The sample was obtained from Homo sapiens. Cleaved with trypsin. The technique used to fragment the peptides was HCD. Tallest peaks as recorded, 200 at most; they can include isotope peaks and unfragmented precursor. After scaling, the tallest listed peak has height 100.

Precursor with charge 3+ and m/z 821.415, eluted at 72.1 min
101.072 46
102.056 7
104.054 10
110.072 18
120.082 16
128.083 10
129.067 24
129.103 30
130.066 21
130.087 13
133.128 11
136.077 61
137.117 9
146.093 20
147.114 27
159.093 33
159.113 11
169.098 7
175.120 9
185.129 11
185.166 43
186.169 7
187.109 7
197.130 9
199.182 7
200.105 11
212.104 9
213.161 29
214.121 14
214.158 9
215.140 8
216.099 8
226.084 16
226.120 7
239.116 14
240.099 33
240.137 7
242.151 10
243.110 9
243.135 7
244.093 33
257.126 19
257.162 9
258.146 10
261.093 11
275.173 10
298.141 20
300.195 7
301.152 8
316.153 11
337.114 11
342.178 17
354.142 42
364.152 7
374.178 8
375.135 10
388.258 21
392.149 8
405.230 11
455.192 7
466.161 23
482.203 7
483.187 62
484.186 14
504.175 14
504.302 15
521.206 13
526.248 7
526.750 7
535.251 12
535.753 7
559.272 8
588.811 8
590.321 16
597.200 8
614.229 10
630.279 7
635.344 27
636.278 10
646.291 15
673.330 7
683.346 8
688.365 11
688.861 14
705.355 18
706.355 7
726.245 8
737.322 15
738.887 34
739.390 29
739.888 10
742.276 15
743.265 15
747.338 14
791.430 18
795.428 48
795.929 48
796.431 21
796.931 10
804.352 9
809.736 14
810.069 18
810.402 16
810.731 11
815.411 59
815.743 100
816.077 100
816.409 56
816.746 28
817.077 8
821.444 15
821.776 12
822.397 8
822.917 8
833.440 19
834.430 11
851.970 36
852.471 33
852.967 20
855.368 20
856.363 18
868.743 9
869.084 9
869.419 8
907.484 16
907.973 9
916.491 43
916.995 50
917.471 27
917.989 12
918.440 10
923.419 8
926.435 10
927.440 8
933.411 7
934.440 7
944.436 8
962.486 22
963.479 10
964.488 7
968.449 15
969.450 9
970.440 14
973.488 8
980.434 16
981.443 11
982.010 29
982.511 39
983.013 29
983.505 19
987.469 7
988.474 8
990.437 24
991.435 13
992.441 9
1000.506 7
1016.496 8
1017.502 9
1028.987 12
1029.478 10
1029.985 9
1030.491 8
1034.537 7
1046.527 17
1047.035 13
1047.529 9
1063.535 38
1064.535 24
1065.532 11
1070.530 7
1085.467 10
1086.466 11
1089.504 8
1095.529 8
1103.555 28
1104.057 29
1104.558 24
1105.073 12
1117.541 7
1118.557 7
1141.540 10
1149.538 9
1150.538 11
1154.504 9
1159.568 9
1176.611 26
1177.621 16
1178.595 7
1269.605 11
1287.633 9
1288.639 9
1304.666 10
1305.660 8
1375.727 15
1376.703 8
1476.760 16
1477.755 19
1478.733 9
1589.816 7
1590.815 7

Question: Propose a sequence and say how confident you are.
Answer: QQNEMEILTAQLTEKDSDLQK
Estimated confidence: 99%

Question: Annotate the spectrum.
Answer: 101.072 is a1, 102.056 is E immonium, 104.054 is M immonium, 129.103 is y1-18, 130.087 is y1-17, 147.114 is y1, 197.130 is internal LT-18, 200.105 is internal AQ, 214.158 is internal QL-28, 215.140 is internal LT, 216.099 is internal NE-28, 226.084 is internal NE-18, 239.116 is b2-18, 240.099 is b2-17, 242.151 is internal QL, 243.110 is internal QN, 243.135 is internal EI, 244.093 is internal NE, 257.126 is b2, 257.162 is y2-18, 258.146 is y2-17, 261.093 is internal EM, 275.173 is y2, 298.141 is internal SDL-18, 301.152 is internal TAQ, 316.153 is internal SDL, 354.142 is b3-17, 374.178 is internal MEI, 375.135 is internal NEM, 388.258 is y3, 482.203 is b4-18, 483.187 is b4-17, 484.186 is b4-17 isotope, 504.175 is internal NEME, 588.811 is y10^2, 590.321 is y5, 614.229 is b5-17, 688.365 is y12^2, 688.861 is y12^2 isotope, 738.887 is y13^2, 739.390 is y13^2 isotope, 739.888 is y13^2 2nd isotope, 743.265 is b6-17, 795.428 is y14^2, 795.929 is y14^2 isotope, 796.431 is y14^2 2nd isotope, 796.931 is y14^2 3rd isotope, 815.411 is prec-18^3, 815.743 is prec-17^3, 816.077 is prec-17^3 isotope, 816.409 is prec-17^3 2nd isotope, 816.746 is prec-17^3 3rd isotope, 833.440 is y7, 851.970 is y15^2, 852.471 is y15^2 isotope, 852.967 is y15^2 2nd isotope, 855.368 is b7-18, 907.484 is y16-18^2, 907.973 is y16-17^2, 916.491 is y16^2, 916.995 is y16^2 isotope, 962.486 is y8, 968.449 is b8-18, 969.450 is b8-18 isotope, 973.488 is y17-17^2, 982.010 is y17^2, 982.511 is y17^2 isotope, 983.013 is y17^2 2nd isotope, 1028.987 is b18-18^2, 1046.527 is y18^2, 1047.035 is y18^2 isotope, 1047.529 is y18^2 2nd isotope, 1063.535 is y9, 1064.535 is y9 isotope, 1065.532 is y9 2nd isotope, 1103.555 is y19^2, 1104.057 is y19^2 isotope, 1104.558 is y19^2 2nd isotope, 1176.611 is y10, 1177.621 is y10 isotope, 1304.666 is y11, 1305.660 is y11 isotope, 1375.727 is y12, 1476.760 is y13, 1477.755 is y13 isotope